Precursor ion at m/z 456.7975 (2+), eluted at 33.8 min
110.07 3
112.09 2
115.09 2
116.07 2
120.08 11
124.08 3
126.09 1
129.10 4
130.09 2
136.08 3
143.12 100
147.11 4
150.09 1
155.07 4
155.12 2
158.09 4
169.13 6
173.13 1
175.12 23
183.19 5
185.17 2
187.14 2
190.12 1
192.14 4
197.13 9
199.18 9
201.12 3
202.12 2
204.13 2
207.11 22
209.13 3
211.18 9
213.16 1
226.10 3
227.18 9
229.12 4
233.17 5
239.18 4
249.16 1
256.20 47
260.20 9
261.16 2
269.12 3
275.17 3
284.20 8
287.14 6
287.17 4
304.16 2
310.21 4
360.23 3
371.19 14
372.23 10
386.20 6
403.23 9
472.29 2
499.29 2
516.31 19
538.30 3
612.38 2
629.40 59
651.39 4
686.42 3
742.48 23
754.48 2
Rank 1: (cam)-LLLIVER
Assignment confidence: 0.85
Alternatives: -
Molecular formula: C42H77N11O11
Calculated monoisotopic mass: 911.5804 Da
Matched intensity: 65%
Bonds covered: 6 of 6
Order taken from the database: none
Peak assignments: 112.09: imm(R-NH3) | 143.12: a1 | 158.09: y1-NH3 | 175.12: y1 | 185.17: int IV-CO | 199.18: int LL-CO | 201.12: int VE-CO | 213.16: int IV | 227.18: int LL | 229.12: int VE | 256.20: a2 | 284.20: b2 | 287.14: y2-NH3 | 304.16: y2 | 386.20: y3-NH3 | 403.23: y3 | 499.29: y4-NH3 | 516.31: y4 | 612.38: y5-NH3 | 629.40: y5 | 742.48: y6

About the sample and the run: The sample under study is from Methylomonas sp. Experimental condition: strain: DH-1; material: cells; medium: nitrate mineral salts medium with 20% methane. Peptides were generated by digestion with trypsin. The spectra come from Q Exactive Plus, and fragmentation was by HCD.